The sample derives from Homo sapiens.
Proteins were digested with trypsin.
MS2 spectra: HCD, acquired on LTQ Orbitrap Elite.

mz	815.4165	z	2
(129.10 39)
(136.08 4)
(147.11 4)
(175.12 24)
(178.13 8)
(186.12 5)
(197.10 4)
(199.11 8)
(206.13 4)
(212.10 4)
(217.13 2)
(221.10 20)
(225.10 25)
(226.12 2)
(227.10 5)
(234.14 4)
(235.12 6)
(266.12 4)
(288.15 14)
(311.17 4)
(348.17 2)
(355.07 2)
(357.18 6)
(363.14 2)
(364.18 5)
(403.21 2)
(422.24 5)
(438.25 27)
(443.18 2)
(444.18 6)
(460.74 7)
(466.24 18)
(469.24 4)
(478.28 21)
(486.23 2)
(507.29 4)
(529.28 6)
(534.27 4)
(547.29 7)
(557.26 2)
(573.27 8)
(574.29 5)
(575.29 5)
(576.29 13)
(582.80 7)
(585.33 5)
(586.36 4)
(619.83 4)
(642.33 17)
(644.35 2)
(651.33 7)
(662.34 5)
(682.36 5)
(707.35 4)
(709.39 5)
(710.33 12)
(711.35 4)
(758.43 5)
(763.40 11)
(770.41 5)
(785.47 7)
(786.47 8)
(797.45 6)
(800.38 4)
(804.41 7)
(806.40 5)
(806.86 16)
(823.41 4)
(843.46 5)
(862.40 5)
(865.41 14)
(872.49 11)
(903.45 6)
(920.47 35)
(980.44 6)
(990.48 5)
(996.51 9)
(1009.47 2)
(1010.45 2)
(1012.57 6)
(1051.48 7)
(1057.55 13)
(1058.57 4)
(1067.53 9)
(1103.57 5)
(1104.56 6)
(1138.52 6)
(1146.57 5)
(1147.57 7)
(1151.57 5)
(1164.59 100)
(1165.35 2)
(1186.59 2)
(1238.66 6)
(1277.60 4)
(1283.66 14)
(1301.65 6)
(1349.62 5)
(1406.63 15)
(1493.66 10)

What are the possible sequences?
LSQHPFPLHSSSHR (0.99)

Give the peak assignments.
- y(1), 175.12
- y(5), 573.27
- y(6), 710.33
- y(7), 823.41
- y(8), 920.47
- y(8)++, 460.74
- y(9), 1067.53
- y(9)++, 534.27
- y(10), 1164.59
- y(10)++, 582.80
- y(11), 1301.65
- y(11)++, 651.33
- b(4), 466.24
- b(9), 1057.55
- b(9)++, 529.28
- y(7)-H2O++, 403.21
- y(10)-H2O, 1146.57
- y(10)-NH3, 1147.57
- y(10)-NH3++, 574.29
- b(3)-H2O, 311.17
- a(4), 438.25
- precursor-H2O++, 806.40

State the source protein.
Probable JmjC domain-containing histone demethylation protein 2C (JMJD1C, Q15652), residues 733 to 746.